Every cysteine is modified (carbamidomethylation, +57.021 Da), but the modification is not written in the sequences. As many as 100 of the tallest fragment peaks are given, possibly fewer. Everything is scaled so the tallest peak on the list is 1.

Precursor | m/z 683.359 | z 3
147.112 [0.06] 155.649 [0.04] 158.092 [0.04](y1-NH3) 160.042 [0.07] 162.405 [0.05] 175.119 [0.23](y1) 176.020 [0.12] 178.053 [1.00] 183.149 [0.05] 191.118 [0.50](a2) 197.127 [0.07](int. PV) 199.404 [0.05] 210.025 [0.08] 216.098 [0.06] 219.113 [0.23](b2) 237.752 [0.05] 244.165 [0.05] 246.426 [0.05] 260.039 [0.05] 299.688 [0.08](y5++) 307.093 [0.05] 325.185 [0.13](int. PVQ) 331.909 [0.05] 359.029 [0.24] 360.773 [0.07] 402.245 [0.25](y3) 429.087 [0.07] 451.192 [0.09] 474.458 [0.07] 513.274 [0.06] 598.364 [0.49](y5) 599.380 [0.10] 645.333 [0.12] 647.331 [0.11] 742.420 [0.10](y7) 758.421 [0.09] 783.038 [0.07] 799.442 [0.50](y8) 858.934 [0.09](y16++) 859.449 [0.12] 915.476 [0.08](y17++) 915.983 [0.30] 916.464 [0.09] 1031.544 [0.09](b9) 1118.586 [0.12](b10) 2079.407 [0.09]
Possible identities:
* AFLTVRLDDSMGGSPVQVR, confident, 99%
PTMs: none | Chemical formula: C88H146N26O28S | Theoretical neutral mass: 2047.0521 Da | Bond coverage: 9 of 18 | Neutral mass: 2047.055 Da | Stretches of unproven order: A1-F2, T4-D9, G13-S14, P15-V16, Q17-V18

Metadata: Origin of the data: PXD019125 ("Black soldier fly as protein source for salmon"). Taxon: Salmo salar. Conditions of this sample: material: skin mucus; time: 7 weeks of feeding. Enzyme used for proteolysis: trypsin. Instrument: Q Exactive (fragmentation by HCD).